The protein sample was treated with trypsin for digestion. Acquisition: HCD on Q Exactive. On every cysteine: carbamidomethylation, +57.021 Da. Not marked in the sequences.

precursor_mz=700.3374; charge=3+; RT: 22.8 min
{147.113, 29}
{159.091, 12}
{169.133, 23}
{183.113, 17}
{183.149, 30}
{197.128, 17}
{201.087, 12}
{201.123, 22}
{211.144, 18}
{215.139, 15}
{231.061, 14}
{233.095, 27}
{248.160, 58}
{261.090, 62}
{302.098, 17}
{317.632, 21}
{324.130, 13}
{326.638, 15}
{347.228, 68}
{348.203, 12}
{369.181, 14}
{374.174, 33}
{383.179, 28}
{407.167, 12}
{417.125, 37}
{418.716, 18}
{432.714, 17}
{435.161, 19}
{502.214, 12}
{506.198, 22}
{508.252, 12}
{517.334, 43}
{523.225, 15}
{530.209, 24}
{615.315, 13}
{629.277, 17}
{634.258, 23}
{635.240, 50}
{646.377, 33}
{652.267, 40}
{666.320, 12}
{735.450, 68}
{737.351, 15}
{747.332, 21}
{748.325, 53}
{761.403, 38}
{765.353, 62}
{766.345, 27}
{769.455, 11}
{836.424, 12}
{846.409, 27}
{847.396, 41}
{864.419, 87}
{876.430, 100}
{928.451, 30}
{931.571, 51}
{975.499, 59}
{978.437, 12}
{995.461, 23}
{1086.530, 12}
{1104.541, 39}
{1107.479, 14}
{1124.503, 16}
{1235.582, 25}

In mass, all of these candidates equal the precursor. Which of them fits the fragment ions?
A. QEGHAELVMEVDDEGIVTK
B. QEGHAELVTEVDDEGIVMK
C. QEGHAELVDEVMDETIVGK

Choose A, QEGHAELVMEVDDEGIVTK. b and y ion matches: 19 for A, 9 for B and 12 for C.

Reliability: 99%
Ions assigned:
y1+ 147.113
y2+ 248.160
y3+ 347.228
y5+ 517.334
y6+ 646.377
y7+ 761.403
y8+ 876.430
y9+ 975.499
y10+ 1104.541
y11+ 1235.582
b5+ 523.225
b6+ 652.267
b6++ 326.638
b7+ 765.353
b7++ 383.179
b8+ 864.419
b8++ 432.714
b9+ 995.461
b10+ 1124.503
y10-H2O+ 1086.530
b4-NH3+ 435.161
b5-NH3+ 506.198
b6-H2O+ 634.258
b6-NH3+ 635.240
b6-H2O++ 317.632
b7-NH3+ 748.325
b7-H2O++ 374.174
b8-H2O+ 846.409
b8-NH3+ 847.396
b9-NH3+ 978.437
b10-NH3+ 1107.479
a8+ 836.424
internal-VT-H2O 183.113
internal-AE 201.087
internal-VT 201.123
internal-DD 231.061
internal-ME-CO 233.095
internal-ME 261.090
internal-DEG 302.098
internal-EGH 324.130
internal-DDEG 417.125